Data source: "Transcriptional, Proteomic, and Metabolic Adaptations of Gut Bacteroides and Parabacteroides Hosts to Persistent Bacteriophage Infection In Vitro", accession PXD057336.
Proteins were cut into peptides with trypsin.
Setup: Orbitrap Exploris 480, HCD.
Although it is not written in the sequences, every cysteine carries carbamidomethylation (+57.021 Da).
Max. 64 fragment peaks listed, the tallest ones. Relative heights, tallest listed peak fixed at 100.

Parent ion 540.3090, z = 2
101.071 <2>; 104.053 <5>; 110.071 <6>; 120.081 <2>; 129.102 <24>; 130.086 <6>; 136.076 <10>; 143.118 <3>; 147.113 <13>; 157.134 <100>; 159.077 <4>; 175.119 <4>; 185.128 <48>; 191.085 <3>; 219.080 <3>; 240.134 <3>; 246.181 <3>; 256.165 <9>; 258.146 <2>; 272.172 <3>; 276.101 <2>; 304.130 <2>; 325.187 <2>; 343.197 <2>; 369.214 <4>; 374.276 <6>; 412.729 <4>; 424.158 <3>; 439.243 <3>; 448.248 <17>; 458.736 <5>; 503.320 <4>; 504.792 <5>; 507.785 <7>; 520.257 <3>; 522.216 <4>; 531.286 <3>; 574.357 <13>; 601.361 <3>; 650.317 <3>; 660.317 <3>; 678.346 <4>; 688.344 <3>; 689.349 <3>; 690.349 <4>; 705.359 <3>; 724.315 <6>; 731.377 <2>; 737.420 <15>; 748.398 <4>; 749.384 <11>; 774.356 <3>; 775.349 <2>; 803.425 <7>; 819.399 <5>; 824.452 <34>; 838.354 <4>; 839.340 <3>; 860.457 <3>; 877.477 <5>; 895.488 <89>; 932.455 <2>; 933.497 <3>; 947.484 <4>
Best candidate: AIASYAEKVK (near certain, 99%)
Modifications: none; Chemical formula: C49H82N12O15; Monoisotopic mass: 1078.6023 Da; Precursor mass error: +1.1 ppm; From protein: 3-methyl-2-oxobutanoate dehydrogenase subunit VorB (vorB, A0A3E4ILB0); Residues: 299-308; Species: Bacteroides intestinalis; Neutral mass: 1078.603 Da
Fragment annotation:
101.071 <2> "?"; 104.053 <5> "?"; 110.071 <6> "?"; 120.081 <2> "?"; 129.102 <24> "y1-H2O"; 130.086 <6> "y1-NH3"; 136.076 <10> "immonium Y"; 143.118 <3> "?"; 147.113 <13> "y1"; 157.134 <100> "a2"; 159.077 <4> "internal AS"; 175.119 <4> "?"; 185.128 <48> "b2"; 191.085 <3> "?"; 219.080 <3> "?"; 240.134 <3> "internal EK-H2O"; 246.181 <3> "y2"; 256.165 <9> "b3"; 258.146 <2> "internal EK"; 272.172 <3> "?"; 276.101 <2> "?"; 304.130 <2> "?"; 325.187 <2> "b4-H2O"; 343.197 <2> "b4"; 369.214 <4> "y6++"; 374.276 <6> "y3"; 412.729 <4> "y7++"; 424.158 <3> "?"; 439.243 <3> "y8-H2O++"; 448.248 <17> "y8++"; 458.736 <5> "?"; 503.320 <4> "y4"; 504.792 <5> "y9++"; 507.785 <7> "?"; 520.257 <3> "?"; 522.216 <4> "?"; 531.286 <3> "?"; 574.357 <13> "y5"; 601.361 <3> "?"; 650.317 <3> "?"; 660.317 <3> "?"; 678.346 <4> "?"; 688.344 <3> "?"; 689.349 <3> "?"; 690.349 <4> "?"; 705.359 <3> "?"; 724.315 <6> "?"; 731.377 <2> "?"; 737.420 <15> "y6"; 748.398 <4> "?"; 749.384 <11> "?"; 774.356 <3> "?"; 775.349 <2> "?"; 803.425 <7> "?"; 819.399 <5> "?"; 824.452 <34> "y7"; 838.354 <4> "?"; 839.340 <3> "?"; 860.457 <3> "?"; 877.477 <5> "y8-H2O"; 895.488 <89> "y8"; 932.455 <2> "?"; 933.497 <3> "b9"; 947.484 <4> "?"